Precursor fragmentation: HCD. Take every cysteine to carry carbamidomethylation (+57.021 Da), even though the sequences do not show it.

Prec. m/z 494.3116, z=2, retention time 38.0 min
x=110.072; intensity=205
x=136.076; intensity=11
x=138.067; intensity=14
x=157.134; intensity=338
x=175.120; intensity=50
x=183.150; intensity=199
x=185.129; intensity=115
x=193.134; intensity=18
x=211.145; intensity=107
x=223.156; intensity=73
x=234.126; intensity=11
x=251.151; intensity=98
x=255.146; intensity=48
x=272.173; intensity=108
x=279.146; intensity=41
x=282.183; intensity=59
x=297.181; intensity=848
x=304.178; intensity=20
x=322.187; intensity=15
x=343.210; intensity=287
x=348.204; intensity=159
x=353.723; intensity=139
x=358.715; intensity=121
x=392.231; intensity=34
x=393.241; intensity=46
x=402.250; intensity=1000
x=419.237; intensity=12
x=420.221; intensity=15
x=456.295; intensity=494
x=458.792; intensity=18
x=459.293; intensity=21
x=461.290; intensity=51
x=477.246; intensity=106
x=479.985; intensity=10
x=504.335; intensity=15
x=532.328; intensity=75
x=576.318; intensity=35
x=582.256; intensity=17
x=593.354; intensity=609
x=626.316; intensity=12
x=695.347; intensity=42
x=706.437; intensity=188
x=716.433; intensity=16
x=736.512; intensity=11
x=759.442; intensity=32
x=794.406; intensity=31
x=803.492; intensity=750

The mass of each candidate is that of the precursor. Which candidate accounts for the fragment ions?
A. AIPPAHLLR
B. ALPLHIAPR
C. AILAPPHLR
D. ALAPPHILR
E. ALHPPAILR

B, sequence ALPLHIAPR.

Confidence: near certain, 99%
Identified fragments: {"175.120": "y(1)", "272.173": "y(2)", "343.210": "y(3)", "456.295": "y(4)", "593.354": "y(5)", "297.181": "y(5)++", "706.437": "y(6)", "353.723": "y(6)++", "803.492": "y(7)", "402.250": "y(7)++", "458.792": "y(8)++", "185.129": "b(2)", "282.183": "b(3)", "532.328": "b(5)", "255.146": "y(2)-NH3", "157.134": "a(2)", "504.335": "a(5)", "183.150": "LP-CO internal", "211.145": "LP internal", "223.156": "LH-CO internal", "251.151": "LH internal", "322.187": "HIA internal", "348.204": "PLH internal", "461.290": "LPLH internal", "110.072": "imm(H)", "459.293": "y(8)++ isotope"}